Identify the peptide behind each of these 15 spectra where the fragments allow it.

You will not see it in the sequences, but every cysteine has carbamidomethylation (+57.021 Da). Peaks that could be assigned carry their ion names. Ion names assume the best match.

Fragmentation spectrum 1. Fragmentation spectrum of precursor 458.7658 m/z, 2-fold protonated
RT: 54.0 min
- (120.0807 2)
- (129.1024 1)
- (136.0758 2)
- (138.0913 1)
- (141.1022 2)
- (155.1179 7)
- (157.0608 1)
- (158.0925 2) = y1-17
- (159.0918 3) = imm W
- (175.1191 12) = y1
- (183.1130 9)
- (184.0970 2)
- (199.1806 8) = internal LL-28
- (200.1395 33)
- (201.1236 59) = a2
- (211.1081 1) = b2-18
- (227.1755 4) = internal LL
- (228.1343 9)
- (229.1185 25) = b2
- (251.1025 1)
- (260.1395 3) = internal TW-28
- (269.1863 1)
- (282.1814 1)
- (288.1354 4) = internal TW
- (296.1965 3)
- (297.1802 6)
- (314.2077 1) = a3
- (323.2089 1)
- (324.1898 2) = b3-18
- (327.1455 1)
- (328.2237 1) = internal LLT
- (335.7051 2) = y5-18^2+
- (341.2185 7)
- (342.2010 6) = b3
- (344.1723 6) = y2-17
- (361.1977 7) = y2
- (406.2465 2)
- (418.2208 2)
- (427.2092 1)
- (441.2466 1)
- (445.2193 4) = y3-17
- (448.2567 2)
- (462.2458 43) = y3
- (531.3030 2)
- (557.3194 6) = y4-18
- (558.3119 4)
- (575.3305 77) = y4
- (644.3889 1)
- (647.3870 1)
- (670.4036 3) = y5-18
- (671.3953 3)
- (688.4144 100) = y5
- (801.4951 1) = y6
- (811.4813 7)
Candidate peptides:
- N[+0.9840]LLLTWR 80%
- N[+0.9840]IILTWR 15%

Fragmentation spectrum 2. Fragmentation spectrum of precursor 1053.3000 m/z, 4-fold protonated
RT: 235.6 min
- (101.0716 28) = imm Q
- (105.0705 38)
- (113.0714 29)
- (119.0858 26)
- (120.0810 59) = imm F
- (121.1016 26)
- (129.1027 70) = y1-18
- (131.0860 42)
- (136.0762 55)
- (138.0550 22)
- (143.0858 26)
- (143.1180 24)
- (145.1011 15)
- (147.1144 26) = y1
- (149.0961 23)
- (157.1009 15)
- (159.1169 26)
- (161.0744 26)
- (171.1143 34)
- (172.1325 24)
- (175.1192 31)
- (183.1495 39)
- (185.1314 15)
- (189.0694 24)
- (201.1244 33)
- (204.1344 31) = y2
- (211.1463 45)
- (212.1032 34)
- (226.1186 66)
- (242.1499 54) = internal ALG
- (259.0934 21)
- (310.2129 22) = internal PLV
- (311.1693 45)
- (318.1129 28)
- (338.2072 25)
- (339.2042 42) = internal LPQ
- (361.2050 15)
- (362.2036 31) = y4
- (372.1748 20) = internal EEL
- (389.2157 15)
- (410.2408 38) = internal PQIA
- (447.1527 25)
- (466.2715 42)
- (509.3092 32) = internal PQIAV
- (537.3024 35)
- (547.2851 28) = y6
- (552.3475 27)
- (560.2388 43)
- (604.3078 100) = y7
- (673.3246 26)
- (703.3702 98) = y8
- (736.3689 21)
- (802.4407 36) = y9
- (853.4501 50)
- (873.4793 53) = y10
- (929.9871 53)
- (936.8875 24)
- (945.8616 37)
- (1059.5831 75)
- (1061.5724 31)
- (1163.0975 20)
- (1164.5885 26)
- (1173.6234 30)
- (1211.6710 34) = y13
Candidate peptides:
- [+42.0106]-M[+15.9949]EELIPLVNRLQDAFSALGQSCLLELPQIAVVGGQSAGK 60%

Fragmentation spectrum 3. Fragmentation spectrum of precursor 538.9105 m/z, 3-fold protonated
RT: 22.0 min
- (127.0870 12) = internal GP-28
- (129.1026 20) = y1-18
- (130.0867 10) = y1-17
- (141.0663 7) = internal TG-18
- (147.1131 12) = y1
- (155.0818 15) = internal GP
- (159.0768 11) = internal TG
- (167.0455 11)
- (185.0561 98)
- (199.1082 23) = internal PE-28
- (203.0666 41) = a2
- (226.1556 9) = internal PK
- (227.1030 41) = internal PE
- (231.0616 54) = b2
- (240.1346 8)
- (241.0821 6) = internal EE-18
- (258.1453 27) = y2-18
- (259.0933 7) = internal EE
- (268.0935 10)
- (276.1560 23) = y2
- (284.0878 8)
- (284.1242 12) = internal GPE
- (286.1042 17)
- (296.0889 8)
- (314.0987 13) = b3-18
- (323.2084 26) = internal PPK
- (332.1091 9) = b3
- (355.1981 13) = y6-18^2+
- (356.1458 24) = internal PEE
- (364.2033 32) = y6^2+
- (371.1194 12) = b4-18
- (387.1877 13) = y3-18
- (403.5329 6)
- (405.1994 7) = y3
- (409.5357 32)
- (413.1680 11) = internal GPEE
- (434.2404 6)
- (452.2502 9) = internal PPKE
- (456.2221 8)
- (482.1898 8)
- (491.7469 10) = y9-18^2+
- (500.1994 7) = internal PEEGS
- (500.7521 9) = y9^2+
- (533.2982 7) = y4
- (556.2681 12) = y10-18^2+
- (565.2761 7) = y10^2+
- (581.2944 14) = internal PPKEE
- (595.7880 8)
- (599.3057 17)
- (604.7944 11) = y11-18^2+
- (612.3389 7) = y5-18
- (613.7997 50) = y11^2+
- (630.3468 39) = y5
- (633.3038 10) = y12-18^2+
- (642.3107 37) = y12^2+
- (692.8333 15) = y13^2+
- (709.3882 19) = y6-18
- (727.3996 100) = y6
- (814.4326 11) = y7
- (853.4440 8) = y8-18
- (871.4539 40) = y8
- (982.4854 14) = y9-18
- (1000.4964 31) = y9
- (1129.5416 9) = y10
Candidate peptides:
- DDTGPEEGSPPKEEK 99%
Calculated monoisotopic mass: 1613.7057 Da
Intensity explained: 80%

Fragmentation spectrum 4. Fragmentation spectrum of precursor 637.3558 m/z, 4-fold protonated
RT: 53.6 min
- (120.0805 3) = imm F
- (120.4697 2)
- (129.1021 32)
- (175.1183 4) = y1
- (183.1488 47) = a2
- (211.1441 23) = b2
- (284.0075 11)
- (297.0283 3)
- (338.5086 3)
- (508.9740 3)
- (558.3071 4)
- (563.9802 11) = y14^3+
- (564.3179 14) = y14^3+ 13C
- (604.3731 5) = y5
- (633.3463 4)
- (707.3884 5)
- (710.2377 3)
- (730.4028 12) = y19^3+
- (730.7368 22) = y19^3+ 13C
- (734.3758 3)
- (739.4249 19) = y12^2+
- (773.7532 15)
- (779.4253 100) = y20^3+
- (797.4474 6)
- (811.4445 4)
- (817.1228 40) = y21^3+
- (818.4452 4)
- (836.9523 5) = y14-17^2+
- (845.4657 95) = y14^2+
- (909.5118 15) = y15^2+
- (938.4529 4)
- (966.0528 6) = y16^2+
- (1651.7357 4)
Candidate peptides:
- PLFGNSLKPDSLRFQLETSLKR 90%
Calculated monoisotopic mass: 2545.4017 Da
Intensity explained: 79%

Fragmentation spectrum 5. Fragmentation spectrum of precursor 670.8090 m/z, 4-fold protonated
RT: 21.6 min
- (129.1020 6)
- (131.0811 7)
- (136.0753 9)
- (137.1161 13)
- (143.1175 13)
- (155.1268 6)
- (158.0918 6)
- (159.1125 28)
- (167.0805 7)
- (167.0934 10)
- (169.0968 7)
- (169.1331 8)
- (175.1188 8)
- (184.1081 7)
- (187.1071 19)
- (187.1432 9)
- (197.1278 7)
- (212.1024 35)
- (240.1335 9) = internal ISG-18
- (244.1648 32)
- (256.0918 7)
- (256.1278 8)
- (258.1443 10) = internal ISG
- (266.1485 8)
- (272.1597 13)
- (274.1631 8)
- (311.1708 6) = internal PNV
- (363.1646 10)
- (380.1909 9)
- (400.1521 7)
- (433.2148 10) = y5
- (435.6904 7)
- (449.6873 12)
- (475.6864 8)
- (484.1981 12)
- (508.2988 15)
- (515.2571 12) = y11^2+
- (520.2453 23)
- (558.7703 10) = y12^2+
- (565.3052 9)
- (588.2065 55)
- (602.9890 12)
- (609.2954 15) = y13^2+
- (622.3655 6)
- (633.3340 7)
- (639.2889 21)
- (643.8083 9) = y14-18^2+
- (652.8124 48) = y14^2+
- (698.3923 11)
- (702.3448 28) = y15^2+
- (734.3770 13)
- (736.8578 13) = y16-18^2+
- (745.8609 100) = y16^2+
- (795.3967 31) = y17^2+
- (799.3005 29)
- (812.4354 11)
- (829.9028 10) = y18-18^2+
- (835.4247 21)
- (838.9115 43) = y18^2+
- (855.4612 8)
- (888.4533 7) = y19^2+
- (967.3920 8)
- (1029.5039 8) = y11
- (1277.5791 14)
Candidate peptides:
- [+42.0106]-M[+15.9949]SGECAPNVSVSVSTSHTTISGGGSRG 90%
Calculated monoisotopic mass: 2679.1865 Da
Intensity explained: 38%

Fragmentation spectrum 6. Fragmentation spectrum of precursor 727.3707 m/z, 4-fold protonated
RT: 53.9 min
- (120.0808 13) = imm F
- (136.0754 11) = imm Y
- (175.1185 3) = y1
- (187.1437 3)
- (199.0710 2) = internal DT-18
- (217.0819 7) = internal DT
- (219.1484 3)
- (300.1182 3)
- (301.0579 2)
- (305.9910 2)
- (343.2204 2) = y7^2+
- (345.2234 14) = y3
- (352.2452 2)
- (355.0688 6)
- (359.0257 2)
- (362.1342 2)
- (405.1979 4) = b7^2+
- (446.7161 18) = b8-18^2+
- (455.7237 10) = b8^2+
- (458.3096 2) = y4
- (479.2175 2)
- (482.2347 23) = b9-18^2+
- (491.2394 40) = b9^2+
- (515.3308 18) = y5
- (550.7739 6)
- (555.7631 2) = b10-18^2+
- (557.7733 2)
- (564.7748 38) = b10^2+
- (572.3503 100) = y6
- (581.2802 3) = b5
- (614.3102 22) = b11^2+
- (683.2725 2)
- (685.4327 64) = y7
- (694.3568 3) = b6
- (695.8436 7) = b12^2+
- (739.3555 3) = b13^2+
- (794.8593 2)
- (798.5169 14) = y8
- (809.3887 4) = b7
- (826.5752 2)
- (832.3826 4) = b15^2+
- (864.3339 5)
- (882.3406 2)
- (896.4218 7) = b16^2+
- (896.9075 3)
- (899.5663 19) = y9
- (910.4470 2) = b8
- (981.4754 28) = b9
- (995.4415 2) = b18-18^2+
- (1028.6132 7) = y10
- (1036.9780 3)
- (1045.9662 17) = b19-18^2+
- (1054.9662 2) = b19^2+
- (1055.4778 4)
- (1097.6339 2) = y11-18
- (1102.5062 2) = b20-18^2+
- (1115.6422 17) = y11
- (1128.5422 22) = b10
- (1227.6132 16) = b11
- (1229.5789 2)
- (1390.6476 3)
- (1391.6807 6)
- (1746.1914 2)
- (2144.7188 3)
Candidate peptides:
- RGHTEIDTAFVYSEGQSETILGGLGLR 99%
Calculated monoisotopic mass: 2905.4570 Da
Intensity explained: 88%

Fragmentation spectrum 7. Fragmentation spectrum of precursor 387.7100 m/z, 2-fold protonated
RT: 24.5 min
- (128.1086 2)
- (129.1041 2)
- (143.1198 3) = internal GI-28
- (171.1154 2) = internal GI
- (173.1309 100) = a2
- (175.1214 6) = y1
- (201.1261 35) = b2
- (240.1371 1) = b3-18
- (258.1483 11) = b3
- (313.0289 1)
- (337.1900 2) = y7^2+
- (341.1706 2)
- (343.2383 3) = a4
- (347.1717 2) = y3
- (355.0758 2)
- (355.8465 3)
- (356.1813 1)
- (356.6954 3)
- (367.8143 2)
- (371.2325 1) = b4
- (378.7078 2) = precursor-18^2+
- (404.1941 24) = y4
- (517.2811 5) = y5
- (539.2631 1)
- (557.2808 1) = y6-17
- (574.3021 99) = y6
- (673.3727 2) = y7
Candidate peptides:
- TVGIGGDR 99%
Calculated monoisotopic mass: 773.4032 Da
Intensity explained: 94%

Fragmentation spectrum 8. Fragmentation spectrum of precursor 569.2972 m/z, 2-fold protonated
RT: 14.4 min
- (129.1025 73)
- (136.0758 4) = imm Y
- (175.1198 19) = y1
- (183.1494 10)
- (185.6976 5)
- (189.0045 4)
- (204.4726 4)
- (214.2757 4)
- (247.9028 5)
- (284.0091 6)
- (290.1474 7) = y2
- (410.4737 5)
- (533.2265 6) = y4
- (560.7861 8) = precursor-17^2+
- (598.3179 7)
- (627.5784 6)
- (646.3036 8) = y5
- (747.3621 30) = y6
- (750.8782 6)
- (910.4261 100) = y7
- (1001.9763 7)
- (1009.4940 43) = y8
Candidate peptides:
- KVYTLNEDR 99%
Calculated monoisotopic mass: 1136.5826 Da
Intensity explained: 61%

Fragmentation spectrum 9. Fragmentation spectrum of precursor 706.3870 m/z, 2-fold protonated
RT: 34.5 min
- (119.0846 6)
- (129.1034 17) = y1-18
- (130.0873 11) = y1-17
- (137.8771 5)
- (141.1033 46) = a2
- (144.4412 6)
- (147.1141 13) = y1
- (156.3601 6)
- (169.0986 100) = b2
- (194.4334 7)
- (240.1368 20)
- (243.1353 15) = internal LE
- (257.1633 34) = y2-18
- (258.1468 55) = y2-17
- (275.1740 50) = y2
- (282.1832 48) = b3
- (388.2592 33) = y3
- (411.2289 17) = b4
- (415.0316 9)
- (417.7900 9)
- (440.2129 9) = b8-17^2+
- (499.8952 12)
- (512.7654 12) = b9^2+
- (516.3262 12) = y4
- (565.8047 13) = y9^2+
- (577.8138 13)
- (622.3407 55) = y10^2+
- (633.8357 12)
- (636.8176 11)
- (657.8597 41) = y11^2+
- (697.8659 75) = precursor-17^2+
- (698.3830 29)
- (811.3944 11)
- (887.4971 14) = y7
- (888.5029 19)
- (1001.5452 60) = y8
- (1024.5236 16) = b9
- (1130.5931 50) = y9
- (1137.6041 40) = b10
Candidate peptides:
- PALENNKEQIQK 99%
Calculated monoisotopic mass: 1410.7467 Da
Intensity explained: 83%

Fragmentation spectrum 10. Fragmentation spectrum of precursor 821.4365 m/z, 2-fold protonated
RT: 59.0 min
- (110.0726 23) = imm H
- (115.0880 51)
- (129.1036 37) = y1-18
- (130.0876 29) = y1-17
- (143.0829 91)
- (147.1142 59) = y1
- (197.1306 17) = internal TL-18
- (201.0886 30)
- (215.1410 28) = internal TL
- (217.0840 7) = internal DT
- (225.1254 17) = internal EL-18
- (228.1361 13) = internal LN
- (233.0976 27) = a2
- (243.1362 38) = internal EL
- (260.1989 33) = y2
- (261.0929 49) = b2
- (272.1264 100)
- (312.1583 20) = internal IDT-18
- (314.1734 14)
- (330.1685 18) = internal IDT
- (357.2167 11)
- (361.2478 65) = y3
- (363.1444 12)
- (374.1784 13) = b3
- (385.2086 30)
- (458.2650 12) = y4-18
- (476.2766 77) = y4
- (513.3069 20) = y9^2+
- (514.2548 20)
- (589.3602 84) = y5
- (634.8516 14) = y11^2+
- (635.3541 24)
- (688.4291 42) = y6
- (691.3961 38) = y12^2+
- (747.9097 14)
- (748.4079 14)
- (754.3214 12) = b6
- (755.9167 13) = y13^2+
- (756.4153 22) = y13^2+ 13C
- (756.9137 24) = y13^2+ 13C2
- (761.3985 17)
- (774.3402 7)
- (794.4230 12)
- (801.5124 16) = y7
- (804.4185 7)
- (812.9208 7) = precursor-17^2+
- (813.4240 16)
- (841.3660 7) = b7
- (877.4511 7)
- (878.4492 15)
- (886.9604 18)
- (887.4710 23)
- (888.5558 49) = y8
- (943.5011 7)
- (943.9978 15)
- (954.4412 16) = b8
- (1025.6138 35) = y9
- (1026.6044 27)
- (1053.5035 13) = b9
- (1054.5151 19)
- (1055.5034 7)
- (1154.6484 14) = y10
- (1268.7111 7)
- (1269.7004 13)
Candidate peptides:
- MELNEHSLVIDTLK 99%
Calculated monoisotopic mass: 1640.8444 Da
Intensity explained: 62%

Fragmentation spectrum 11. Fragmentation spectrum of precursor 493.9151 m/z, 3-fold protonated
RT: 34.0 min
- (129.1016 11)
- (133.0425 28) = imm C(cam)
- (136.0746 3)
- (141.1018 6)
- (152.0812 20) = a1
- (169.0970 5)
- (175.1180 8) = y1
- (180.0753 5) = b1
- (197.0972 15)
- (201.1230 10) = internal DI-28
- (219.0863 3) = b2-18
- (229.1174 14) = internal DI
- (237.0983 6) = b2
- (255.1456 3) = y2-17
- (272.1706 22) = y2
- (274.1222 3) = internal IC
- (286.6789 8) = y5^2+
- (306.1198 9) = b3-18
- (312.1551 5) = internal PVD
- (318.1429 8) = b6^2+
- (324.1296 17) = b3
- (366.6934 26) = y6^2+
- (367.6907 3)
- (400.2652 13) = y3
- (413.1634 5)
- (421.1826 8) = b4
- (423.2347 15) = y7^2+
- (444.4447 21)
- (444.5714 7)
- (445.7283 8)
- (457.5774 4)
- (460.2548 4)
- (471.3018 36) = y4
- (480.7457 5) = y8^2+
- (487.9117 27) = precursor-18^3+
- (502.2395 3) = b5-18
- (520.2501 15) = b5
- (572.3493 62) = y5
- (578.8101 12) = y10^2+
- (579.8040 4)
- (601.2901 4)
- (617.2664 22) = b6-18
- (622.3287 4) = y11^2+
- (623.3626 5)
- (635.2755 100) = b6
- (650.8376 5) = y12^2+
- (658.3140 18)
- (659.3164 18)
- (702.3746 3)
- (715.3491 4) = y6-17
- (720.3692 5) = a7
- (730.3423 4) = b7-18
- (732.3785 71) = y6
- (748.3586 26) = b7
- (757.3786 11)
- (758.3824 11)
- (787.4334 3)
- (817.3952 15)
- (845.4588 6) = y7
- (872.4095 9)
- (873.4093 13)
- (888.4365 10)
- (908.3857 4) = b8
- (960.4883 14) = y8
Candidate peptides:
- [+42.0106]-HGSPVDICTAKPR 99%
Calculated monoisotopic mass: 1478.7300 Da
Intensity explained: 75%

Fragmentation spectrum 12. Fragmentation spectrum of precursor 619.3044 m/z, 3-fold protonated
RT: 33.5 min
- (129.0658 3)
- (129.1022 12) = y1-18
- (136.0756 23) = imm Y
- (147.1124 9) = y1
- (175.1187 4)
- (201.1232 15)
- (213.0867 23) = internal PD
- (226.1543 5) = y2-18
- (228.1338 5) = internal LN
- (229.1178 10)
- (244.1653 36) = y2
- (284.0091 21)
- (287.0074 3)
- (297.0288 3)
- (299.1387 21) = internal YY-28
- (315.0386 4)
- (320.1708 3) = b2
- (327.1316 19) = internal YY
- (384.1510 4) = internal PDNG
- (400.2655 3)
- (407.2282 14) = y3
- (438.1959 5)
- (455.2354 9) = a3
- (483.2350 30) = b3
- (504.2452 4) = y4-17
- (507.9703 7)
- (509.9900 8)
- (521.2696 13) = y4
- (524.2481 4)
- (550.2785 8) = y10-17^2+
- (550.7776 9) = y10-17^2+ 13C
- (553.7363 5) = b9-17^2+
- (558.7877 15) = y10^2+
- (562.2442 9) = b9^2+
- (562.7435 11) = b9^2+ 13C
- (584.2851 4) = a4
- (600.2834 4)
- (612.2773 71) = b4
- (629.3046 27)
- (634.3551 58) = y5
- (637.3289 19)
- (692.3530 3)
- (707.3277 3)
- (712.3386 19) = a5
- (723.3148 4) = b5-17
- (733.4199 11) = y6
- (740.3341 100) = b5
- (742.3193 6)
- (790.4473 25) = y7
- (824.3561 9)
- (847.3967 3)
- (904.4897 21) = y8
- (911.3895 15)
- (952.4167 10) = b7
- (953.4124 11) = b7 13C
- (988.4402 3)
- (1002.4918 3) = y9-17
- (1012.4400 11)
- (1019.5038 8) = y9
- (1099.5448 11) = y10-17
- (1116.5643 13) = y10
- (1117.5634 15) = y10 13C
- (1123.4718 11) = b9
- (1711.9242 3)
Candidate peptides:
- RYYEQPDNGVLNYPK 99%
Calculated monoisotopic mass: 1854.8901 Da
Intensity explained: 78%

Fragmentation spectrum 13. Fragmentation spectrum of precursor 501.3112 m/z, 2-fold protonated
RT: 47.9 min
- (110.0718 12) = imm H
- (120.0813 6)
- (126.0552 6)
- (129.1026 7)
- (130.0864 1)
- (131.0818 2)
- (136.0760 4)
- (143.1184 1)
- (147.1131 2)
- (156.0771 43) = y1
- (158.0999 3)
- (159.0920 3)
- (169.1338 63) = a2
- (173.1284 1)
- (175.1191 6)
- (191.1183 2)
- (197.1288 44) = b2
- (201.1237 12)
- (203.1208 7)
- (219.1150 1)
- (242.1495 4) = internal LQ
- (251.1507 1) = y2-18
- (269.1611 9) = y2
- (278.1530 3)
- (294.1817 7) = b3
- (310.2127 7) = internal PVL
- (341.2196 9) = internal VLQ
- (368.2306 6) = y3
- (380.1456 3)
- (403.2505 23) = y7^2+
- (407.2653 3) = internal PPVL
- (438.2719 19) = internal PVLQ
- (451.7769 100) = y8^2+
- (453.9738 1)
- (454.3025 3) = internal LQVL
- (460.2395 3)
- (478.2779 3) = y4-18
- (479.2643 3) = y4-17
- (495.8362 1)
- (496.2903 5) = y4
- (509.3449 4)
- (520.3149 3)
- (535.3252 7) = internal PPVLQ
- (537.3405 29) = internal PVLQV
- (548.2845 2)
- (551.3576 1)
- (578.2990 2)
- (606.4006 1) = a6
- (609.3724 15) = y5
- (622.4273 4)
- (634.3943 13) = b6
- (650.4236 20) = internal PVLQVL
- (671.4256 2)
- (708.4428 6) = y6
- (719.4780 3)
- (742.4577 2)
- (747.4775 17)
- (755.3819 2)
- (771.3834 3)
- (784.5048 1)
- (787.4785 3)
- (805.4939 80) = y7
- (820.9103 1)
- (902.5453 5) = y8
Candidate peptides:
- VPPVLQVLH 99%
Calculated monoisotopic mass: 1000.6070 Da
Intensity explained: 81%

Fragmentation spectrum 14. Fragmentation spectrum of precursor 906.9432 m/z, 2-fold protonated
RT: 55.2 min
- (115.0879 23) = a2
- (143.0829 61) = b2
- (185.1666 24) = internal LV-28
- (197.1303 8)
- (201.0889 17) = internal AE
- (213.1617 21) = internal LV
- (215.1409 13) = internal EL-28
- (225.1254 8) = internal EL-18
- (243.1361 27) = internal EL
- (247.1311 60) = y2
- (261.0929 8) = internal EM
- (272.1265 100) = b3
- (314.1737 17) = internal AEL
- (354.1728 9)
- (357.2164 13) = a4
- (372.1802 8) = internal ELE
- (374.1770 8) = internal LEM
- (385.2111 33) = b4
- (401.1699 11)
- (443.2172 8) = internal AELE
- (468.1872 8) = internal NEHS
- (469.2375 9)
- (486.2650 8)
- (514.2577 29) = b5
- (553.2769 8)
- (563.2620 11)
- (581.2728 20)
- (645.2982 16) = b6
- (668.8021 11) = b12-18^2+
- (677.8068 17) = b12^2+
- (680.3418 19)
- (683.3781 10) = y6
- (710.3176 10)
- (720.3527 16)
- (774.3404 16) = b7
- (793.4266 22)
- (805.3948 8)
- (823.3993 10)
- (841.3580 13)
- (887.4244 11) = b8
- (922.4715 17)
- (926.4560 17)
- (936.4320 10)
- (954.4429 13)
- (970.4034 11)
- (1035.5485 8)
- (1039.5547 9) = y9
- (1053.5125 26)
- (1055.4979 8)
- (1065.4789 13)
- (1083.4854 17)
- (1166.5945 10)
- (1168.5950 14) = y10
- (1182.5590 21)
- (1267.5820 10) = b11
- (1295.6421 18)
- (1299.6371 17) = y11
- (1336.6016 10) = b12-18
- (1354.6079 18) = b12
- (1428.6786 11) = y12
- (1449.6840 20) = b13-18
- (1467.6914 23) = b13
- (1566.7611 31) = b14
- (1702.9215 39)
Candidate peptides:
- AAELEMELNEHSLVID 99%
Calculated monoisotopic mass: 1811.8611 Da
Intensity explained: 64%

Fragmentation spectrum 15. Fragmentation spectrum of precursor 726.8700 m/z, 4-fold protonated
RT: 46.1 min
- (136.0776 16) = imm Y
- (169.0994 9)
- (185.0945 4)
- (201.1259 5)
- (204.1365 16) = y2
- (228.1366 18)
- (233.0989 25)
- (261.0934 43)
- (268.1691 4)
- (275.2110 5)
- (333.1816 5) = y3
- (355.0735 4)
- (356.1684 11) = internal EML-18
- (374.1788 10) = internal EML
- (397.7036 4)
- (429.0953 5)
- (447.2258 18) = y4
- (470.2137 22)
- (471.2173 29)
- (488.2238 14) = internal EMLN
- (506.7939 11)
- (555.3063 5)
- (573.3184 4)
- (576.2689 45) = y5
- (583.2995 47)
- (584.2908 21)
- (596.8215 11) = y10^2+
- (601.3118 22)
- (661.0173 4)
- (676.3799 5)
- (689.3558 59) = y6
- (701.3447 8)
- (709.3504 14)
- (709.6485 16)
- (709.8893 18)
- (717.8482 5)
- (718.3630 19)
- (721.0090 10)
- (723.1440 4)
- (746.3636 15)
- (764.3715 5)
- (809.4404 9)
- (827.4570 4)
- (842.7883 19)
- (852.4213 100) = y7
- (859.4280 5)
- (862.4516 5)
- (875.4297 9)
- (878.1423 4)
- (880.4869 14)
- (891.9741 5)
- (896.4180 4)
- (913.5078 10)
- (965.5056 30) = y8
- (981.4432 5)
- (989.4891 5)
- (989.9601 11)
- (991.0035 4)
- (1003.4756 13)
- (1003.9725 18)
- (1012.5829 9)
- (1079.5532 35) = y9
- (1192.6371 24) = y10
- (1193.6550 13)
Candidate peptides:
- [+43.0058]-IENQLLWQIDREMLNLYIENEGK 90%
Calculated monoisotopic mass: 2903.4487 Da
Intensity explained: 41%

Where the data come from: The sample is from Homo sapiens. Dissociation method: HCD.